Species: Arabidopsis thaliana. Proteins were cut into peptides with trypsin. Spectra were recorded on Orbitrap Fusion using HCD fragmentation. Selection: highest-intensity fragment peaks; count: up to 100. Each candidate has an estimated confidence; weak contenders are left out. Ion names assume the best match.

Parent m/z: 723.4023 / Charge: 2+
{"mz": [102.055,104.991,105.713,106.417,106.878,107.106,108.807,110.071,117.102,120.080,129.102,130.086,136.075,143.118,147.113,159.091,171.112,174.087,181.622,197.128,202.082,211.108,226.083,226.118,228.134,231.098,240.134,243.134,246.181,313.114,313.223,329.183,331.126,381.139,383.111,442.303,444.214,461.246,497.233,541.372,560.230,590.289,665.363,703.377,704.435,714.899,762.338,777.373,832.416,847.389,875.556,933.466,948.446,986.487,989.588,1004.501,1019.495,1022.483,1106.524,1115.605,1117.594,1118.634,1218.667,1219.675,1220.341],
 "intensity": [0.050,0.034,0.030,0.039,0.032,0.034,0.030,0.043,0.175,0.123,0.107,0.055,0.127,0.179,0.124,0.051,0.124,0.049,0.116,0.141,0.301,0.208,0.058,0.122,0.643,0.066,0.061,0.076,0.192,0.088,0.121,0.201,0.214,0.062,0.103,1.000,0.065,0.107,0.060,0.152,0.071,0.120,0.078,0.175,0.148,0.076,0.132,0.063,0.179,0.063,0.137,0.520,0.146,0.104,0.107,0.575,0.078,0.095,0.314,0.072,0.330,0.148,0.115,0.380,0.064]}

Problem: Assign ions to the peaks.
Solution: y4+ (442.303) | b2+ (228.134) | b9+ (1004.501) | b2-NH3+ (211.108) | b3+ (329.183) | y2+ (246.181) | y5+ (541.372) | y6+ (704.435) | imm(Y) (136.075) | y1+ (147.113) | y11+ (1218.667) | y1-H2O+ (129.102) | b9-H2O+ (986.487) | y12-NH3++ (665.363) | y1-NH3+ (130.086) | imm(E) (102.055)

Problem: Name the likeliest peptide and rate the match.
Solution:
  VQTENGLYVPVVK, 0.99